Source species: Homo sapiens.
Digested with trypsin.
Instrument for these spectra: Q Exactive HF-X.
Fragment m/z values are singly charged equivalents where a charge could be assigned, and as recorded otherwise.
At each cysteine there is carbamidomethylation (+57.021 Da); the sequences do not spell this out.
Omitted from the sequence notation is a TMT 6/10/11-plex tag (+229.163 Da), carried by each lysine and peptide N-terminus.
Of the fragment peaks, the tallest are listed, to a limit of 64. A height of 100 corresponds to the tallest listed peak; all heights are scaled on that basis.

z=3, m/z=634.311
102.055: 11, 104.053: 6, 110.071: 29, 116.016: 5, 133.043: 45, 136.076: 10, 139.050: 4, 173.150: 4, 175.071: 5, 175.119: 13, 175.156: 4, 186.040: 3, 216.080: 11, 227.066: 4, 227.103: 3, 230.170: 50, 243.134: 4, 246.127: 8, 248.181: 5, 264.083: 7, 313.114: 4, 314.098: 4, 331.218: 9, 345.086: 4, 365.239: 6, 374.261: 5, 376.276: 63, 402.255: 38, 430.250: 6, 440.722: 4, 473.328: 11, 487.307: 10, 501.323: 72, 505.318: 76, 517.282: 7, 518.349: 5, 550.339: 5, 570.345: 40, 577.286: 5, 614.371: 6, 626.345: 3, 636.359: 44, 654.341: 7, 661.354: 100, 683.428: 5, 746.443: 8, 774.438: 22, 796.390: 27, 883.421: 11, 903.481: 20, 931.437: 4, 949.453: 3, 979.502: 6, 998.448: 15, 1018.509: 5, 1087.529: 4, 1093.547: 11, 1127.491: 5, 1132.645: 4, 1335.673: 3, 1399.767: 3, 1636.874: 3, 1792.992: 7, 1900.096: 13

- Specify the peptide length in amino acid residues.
  Residues: 12.

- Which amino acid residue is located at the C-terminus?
  K, that is, lysine.

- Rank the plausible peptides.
  1) TAVCIEN(+0.98)SCMEK | very strong

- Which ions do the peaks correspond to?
  102.06 immonium E, 104.05 immonium M, 133.04 immonium C(cam), 230.17 intact tag, 243.13 IE internal, 331.22 b1, 374.26 a2, 376.28 y1, 402.26 b2, 473.33 a3, 487.31 y2-18, 501.32 b3, 505.32 y2, 636.36 y3, 661.35 b4, 746.44 a5, 774.44 b5, 796.39 y4, 883.42 y5, 903.48 b6, 998.45 y6, 1018.51 b7, 1087.53 b8-18, 1127.49 y7

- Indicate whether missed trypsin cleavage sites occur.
  Zero.

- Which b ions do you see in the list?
  b1, b2, b3, b4, b5, b6 and b7.